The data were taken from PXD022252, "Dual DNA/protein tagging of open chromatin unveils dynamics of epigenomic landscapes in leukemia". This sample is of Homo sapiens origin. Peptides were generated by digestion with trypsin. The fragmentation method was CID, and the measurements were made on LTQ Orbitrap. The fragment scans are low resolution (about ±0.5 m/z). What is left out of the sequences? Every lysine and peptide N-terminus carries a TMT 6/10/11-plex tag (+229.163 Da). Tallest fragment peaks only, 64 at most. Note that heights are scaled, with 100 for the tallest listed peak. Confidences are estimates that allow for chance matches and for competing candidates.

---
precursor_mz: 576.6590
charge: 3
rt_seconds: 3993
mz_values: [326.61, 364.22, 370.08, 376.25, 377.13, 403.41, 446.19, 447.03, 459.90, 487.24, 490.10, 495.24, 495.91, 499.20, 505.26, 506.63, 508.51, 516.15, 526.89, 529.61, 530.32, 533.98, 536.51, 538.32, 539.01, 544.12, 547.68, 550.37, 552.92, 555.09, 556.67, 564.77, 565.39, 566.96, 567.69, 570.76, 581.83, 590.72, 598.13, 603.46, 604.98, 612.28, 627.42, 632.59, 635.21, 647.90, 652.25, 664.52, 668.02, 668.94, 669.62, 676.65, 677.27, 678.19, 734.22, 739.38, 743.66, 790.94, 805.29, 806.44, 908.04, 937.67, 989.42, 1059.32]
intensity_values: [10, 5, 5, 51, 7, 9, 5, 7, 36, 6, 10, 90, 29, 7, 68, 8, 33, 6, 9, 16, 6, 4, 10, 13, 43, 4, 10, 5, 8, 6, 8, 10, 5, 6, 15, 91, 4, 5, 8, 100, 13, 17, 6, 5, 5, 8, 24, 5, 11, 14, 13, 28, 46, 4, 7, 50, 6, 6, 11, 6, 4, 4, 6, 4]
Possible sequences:
- ESVLM[Oxidation]LASFEK (confidence 0.99)
Modifications: oxidation on M5; Monoisotopic mass: 1726.9581 Da; Error: -1.7 ppm; Bond coverage: 7 of 10; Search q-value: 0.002; Organism: Homo sapiens; Order taken from the database: E1-S2, V3-M5
Annotation:
- y1, 376.25
- y2, 505.26
- y3, 652.25
- y3²⁺, 326.61
- y4, 739.38
- b2, 446.19
- b5, 805.29
- b5²⁺, 403.41
- b6²⁺, 459.90
- b7, 989.42
- b7²⁺, 495.24
- b8²⁺, 539.01
- b9²⁺, 612.28
- b10²⁺, 677.27
- y2-H2O, 487.24
- y7-H2O²⁺, 526.89
- b9-H2O²⁺, 603.46
- b10-H2O²⁺, 668.02
- p-H2O³⁺, 570.76
- y1+i, 377.13
- b5+i, 806.44